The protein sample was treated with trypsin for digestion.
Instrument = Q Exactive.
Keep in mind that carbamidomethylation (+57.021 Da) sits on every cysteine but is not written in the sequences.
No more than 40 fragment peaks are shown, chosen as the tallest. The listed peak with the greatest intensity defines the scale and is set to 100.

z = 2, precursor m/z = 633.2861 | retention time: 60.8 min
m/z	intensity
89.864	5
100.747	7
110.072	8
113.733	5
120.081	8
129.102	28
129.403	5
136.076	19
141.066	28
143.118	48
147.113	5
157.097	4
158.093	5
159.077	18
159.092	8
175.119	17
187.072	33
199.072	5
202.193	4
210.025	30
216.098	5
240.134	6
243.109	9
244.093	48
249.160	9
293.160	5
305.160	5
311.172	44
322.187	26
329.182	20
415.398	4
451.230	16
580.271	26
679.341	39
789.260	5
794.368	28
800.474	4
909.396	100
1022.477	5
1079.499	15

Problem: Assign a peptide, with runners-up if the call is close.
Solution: ADGIN[Deamidated]DVEEFR (0.99)

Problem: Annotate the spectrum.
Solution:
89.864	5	none
100.747	7	none
110.072	8	none
113.733	5	none
120.081	8	imm(F)
129.102	28	none
129.403	5	none
136.076	19	none
141.066	28	none
143.118	48	none
147.113	5	none
157.097	4	none
158.093	5	y1-NH3
159.077	18	a2
159.092	8	none
175.119	17	y1
187.072	33	b2
199.072	5	none
202.193	4	none
210.025	30	none
216.098	5	a3
240.134	6	none
243.109	9	none
244.093	48	b3
249.160	9	none
293.160	5	none
305.160	5	y2-NH3
311.172	44	none
322.187	26	y2
329.182	20	none
415.398	4	none
451.230	16	y3
580.271	26	y4
679.341	39	y5
789.260	5	none
794.368	28	y6
800.474	4	none
909.396	100	y7
1022.477	5	y8
1079.499	15	y9

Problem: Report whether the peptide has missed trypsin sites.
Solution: No site was missed.

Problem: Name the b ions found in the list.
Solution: b2 and b3.

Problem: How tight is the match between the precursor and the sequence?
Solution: Since the calculated m/z is 633.2859, the error works out to +0.4 ppm.